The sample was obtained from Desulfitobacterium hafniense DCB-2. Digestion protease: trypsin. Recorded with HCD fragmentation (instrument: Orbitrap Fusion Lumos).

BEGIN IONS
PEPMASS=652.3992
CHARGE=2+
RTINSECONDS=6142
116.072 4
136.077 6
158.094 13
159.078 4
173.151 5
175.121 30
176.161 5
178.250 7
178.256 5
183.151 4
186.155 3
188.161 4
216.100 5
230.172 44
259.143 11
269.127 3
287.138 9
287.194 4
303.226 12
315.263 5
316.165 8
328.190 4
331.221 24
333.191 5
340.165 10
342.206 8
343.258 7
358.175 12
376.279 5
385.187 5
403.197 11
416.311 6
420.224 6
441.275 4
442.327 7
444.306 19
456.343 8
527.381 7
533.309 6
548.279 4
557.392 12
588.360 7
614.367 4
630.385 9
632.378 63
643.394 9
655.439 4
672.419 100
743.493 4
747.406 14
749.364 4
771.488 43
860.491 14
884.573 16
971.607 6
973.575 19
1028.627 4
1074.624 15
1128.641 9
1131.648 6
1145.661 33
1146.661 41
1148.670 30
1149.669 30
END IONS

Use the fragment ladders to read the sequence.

At charge 2+, a precursor m/z of 652.3992 gives a neutral mass of 1302.784 Da.

Reading from the C-terminal end, the y series starts at water plus a proton (19.018):
y1 175.121: +156.103 = R
y3 333.191: +158.070 = a gap, perhaps A + S, or G + T
y4 420.224: +87.033 = S
y5 533.309: +113.085 = L/I
y6 632.378: +99.069 = V
y7 747.406: +115.028 = D
y8 860.491: +113.085 = L/I
y9 973.575: +113.084 = L/I
Delta (MH+ - last y): 330.22 = T with the terminal +229.16

The b-ion series, read from the N-terminus, with a start of 1.007 (one proton):
b1 331.221: +330.214 = T with the terminal +229.16
b2 444.306: +113.085 = L/I
b3 557.392: +113.086 = L/I
b4 672.419: +115.027 = D
b5 771.488: +99.069 = V
b6 884.573: +113.085 = L/I
b7 971.607: +87.034 = S
b8 1028.627: +57.020 = G
From the last b ion to the whole peptide (MH+, less water): 257.15 = a gap, perhaps R + T

Across the two ladders, b 1028.627 to the complement of y 175.121: 101.05 = T

Matched to (tmt)-TLLDVISGTR, 1302.771 Da calc. The mass differences alone cannot distinguish L from I.

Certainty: confident, 99%
What each peak is: 158.094 [y1-NH3] | 159.078 [int(GT)] | 175.121 [y1] | 230.172 [whole tag] | 259.143 [y2-NH3] | 303.226 [a1] | 316.165 [y3-NH3] | 328.190 [int(LDV)] | 331.221 [b1] | 333.191 [y3] | 342.206 [int(LLD)] | 403.197 [y4-NH3] | 416.311 [a2] | 420.224 [y4] | 441.275 [int(LLDV)] | 444.306 [b2] | 533.309 [y5] | 557.392 [b3] | 614.367 [y6-H2O] | 632.378 [y6] | 643.394 [p-H2O²⁺] | 672.419 [b4] | 743.493 [a5] | 747.406 [y7] | 771.488 [b5] | 860.491 [y8] | 884.573 [b6] | 971.607 [b7] | 973.575 [y9] | 1028.627 [b8]